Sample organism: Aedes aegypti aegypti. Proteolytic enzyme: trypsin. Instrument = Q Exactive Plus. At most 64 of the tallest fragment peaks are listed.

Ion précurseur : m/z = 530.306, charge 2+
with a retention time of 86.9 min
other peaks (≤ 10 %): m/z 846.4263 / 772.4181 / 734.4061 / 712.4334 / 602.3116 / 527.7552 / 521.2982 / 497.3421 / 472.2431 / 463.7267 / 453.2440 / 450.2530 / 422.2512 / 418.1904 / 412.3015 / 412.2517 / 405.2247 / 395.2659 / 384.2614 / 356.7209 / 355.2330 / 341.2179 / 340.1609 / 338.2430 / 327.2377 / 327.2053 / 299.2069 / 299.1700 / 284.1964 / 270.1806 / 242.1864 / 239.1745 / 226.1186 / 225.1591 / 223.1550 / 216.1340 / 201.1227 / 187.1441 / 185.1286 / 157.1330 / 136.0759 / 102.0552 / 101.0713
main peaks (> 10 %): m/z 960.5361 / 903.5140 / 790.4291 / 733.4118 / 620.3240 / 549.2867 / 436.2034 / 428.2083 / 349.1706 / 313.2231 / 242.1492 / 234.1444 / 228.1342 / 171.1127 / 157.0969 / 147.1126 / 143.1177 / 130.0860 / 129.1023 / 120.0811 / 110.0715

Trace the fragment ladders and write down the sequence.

Precursor m/z 530.306 at 2+ works out to 1058.597 Da neutral mass.

y ions in order from the C-terminus, measured from water plus a proton (19.018):
y1 147.1126: +128.0948 = K
y2 234.1444: +87.0318 = S
y3 349.1706: +115.0262 = D
y4 436.2034: +87.0328 = S
y5 549.2867: +113.0833 = L/I
y6 620.3240: +71.0373 = A
y7 733.4118: +113.0878 = L/I
y8 790.4291: +57.0173 = G
y9 903.5140: +113.0849 = L/I
y10 960.5361: +57.0221 = G
Remaining mass between the last y ion and MH+: 99.07 = V

The b ions, taken from the N-terminus, build up from a proton (1.007):
b ion 157.0969: +156.0896 = perhaps R, or G + V (order unknown)
b ion 270.1806: +113.0837 = L/I
b ion 327.2053: +57.0247 = G

Peptide: VGLGLALSDSK | calculated mass: 1058.597 Da. The steps do not tell L from I, so the letters chosen there are not shown by the ladders.

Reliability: 99%
Fragment matches: 129.1023 [a2] | 130.0860 [y1-17] | 143.1177 [internal-GL-28] | 147.1126 [y1] | 157.0969 [b2] | 157.1330 [internal-LA-28] | 171.1127 [internal-GL] | 185.1286 [internal-LA] | 201.1227 [internal-LS] | 216.1340 [y2-18] | 228.1342 [internal-GLG] | 234.1444 [y2] | 242.1492 [internal-GLA] | 242.1864 [a3] | 270.1806 [b3] | 284.1964 [internal-LGL] | 299.2069 [a4] | 327.2053 [b4] | 341.2179 [internal-GLGL] | 349.1706 [y3] | 355.2330 [internal-LGLA] | 418.1904 [y4-18] | 436.2034 [y4] | 521.2982 [prec-18^2+] | 549.2867 [y5] | 602.3116 [y6-18] | 620.3240 [y6] | 733.4118 [y7] | 772.4181 [y8-18] | 790.4291 [y8] | 903.5140 [y9] | 960.5361 [y10]